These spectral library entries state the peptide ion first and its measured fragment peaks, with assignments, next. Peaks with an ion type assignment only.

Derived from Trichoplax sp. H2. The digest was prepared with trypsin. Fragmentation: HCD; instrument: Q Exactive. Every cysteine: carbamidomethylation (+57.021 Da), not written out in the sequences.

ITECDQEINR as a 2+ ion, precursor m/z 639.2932
102.054=169 = immonium E
175.119=365 = y1
187.144=1000 = a2
197.128=613 = b2-H2O
203.103=350 = int TE-CO
213.086=202 = int TE-H2O
215.139=810 = b2
231.098=233 = int TE
289.161=780 = y2
326.168=239 = b3-H2O
402.247=622 = y3
531.281=171 = y4
659.348=272 = y5
774.365=782 = y6
934.401=675 = y7
1063.442=797 = y8
Certainty: firm, 99%

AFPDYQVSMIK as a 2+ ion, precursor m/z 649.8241
101.071=43 = immonium Q
104.053=107 = immonium M
120.081=416 = immonium F
129.102=318 = y1-H2O
130.086=143 = y1-NH3
136.075=1000 = immonium Y
147.113=330 = y1
185.092=99 = int PD-CO
187.108=31 = int VS
191.118=321 = a2
213.086=191 = int PD
219.112=38 = b2
478.266=43 = y4
540.773=259 = y9(2+)
577.332=55 = y5
705.386=34 = y6
868.458=202 = y7
983.483=99 = y8
1080.526=127 = y9
Certainty: firm, 99%

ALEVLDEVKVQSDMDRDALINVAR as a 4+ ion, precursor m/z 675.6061
185.128=1000 = b2
185.164=142 = int VL-CO
186.124=52 = int NV-CO
201.123=534 = int EV-CO
211.107=78 = int EV-H2O
213.160=51 = int VL
214.118=56 = int NV
215.138=153 = int LE-CO
217.081=66 = int DE-CO
228.134=91 = int VQ
228.170=50 = int VK
229.117=455 = int EV
243.133=160 = int LE
245.076=249 = int DE
314.171=658 = b3
328.185=55 = int VLD
342.202=64 = int LEV
344.146=49 = int DEV
358.161=205 = int LDE
413.239=141 = b4
457.229=155 = int EVLD
459.269=87 = y4
514.302=245 = y9(2+)
610.988=92 = y16(3+)
637.337=312 = y11(2+)
644.009=161 = y17(3+)
687.024=50 = y18(3+)
687.357=94 = y18(3+) 13C
725.367=718 = y19(3+)
738.362=325 = y13(2+)
763.060=721 = y20(3+)
793.881=75 = y14-NH3(2+)
796.088=490 = y21(3+)
802.396=394 = y14(2+)
839.101=683 = y22(3+)
851.929=781 = y15(2+)
915.975=566 = y16(2+)
965.512=284 = y17(2+)
1030.031=74 = y18(2+)
1087.545=276 = y19(2+)
1144.094=57 = y20(2+)
Certainty: firm, 99%

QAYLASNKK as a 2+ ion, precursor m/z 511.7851
84.045=200 = immonium Q-NH3
84.081=397 = immonium K-NH3
86.097=1000 = immonium L/I
87.056=144 = immonium N
101.071=193 = a1
129.102=892 = y1-H2O
130.086=157 = y1-NH3
136.076=940 = immonium Y
147.113=266 = y1
172.108=390 = a2
182.092=418 = b2-H2O
183.076=79 = b2-NH3
200.102=351 = b2
243.145=49 = int NK
249.159=192 = int YL-CO
275.209=47 = y2
277.153=57 = int YL
330.705=58 = y6(2+)
345.153=78 = b3-H2O
346.139=96 = b3-NH3
363.165=177 = b3
389.248=46 = y3
412.236=51 = y7(2+)
458.236=54 = b4-H2O
459.221=40 = b4-NH3
476.280=248 = y4
502.780=804 = parent-H2O(2+)
530.292=51 = y5-NH3
547.320=926 = y5
660.403=363 = y6
823.472=386 = y7
858.443=51 = b8-H2O
Certainty: firm, 99%